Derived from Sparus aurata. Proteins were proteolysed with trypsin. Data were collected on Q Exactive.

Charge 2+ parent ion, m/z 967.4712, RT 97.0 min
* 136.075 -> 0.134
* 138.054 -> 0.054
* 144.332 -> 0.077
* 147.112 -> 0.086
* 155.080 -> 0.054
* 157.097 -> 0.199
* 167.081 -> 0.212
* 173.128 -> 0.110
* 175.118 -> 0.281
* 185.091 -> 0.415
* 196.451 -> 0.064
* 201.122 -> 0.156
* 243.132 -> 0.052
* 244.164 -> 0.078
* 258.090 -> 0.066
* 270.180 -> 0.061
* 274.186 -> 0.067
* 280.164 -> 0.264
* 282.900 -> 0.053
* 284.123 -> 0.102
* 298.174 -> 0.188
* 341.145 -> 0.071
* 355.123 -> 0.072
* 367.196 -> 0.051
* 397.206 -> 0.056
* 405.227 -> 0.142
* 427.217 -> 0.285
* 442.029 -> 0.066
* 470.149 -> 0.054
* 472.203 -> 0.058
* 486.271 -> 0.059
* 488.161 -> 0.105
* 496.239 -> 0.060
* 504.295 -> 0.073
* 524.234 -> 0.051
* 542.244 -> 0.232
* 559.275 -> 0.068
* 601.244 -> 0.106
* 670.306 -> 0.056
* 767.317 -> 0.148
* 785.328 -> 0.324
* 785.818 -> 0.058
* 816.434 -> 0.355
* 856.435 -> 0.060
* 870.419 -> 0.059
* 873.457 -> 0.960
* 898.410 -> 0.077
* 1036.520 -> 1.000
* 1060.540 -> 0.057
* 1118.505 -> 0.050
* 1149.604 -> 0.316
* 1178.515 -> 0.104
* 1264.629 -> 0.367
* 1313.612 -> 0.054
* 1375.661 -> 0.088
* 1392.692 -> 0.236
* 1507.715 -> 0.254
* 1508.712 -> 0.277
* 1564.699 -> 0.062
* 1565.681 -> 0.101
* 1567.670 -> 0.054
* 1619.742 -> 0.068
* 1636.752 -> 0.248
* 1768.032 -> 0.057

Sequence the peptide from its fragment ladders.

Taking the precursor at m/z 967.4712 with its charge of 2+, we get a neutral mass of 1932.928 Da.

y series, reading in from the C-terminus, initial value water plus a proton (19.018):
y1 175.118: +156.100 = R
y2 274.186: +99.068 = V
y3 405.227: +131.041 = M
y4 504.295: +99.068 = V
y ion 816.434: +312.139 = a gap of unknown composition
y ion 873.457: +57.023 = G
y ion 1036.520: +163.063 = Y
y ion 1149.604: +113.084 = L/I
y ion 1264.629: +115.025 = D
y ion 1392.692: +128.063 = Q
y ion 1507.715: +115.023 = D
y ion 1636.752: +129.037 = E
Taking the last y ion from MH+ leaves 297.18 = a gap of unknown composition

The b ions, taken from the N-terminus, build up from a proton (1.007):
b2 185.091: +184.084 = tentatively P + S, order unknown
b3 298.174: +113.083 = L/I
b4 427.217: +129.043 = E
b5 542.244: +115.027 = D
b6 670.306: +128.062 = Q
b7 785.328: +115.022 = D
b8 898.410: +113.082 = L/I
b10 1118.505: +220.095 = tentatively G + Y, order unknown

Partial sequence: {184.084}LEDQDLYG{312.139}VMVR. L = Leu or Ile.

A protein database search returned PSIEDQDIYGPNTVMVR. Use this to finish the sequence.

Gap 184.084 -> PS (184.085)
Gap 312.139 -> PNT (312.143)
The whole peptide comes to 1932.925 Da, against 1932.928 measured.

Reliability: 0.99
Peak identities: Imm-Y (136.075) | int. GP (155.080) | a2+ (157.097) | b2-H2O+ (167.081) | int. SI-CO (173.128) | y1+ (175.118) | b2+ (185.091) | int. SI (201.122) | int. IE (243.132) | a3+ (270.180) | y2+ (274.186) | b3-H2O+ (280.164) | b3+ (298.174) | y3+ (405.227) | b4+ (427.217) | int. DQDI (472.203) | int. EDQD (488.161) | y4+ (504.295) | b5-H2O+ (524.234) | b5+ (542.244) | b6+ (670.306) | b7-H2O+ (767.317) | b7+ (785.328) | y7+ (816.434) | y8-NH3+ (856.435) | a8+ (870.419) | y8+ (873.457) | b8+ (898.410) | y9+ (1036.520) | b10+ (1118.505) | y10+ (1149.604) | y11+ (1264.629) | y12-NH3+ (1375.661) | y12+ (1392.692) | y13+ (1507.715) | y13+ isotope (1508.712) | y14-NH3+ (1619.742) | y14+ (1636.752)